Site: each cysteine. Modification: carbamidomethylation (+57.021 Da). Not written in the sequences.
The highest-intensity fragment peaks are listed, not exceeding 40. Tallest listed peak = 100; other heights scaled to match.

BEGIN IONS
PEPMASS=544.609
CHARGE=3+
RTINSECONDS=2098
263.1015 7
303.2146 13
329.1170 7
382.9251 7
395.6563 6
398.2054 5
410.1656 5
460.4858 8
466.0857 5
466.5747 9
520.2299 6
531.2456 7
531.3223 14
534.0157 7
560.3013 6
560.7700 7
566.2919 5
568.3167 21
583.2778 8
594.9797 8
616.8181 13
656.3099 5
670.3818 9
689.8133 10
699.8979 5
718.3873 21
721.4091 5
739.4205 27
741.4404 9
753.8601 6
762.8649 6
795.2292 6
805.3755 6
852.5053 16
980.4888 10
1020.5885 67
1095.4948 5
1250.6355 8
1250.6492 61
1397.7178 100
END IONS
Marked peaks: y2 = 303.2146 | y4 = 531.3223 | y6 = 739.4205 | y7 = 852.5053 | y9 = 1020.5885 | y10 2+ = 568.3167 | y11 = 1250.6492 | y12 = 1397.7178 | y12 3+ = 466.5747 | y6-H2O = 721.4091 | y11-H2O 2+ = 616.8181 | b12-H2O 2+ = 656.3099 | int. FD = 263.1015
Top hit: SFFDDPALAHLDKR
Reliability: near certain
Runners-up: none close
Calculated mass: 1630.8104 Da | Explained intensity: 64% | Cleavages seen: 8 of 13 | Source protein: TetR-family transcriptional regulator (CCNA_03296, A0A0H3CCR9) | Precursor neutral mass: 1630.805 Da

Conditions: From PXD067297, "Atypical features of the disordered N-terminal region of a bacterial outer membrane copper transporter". Origin (species): Caulobacter vibrioides NA1000. Sample conditions: strain: NA1000; medium: PYE. Enzymatic digestion was performed using trypsin. Instrument | timsTOF Pro.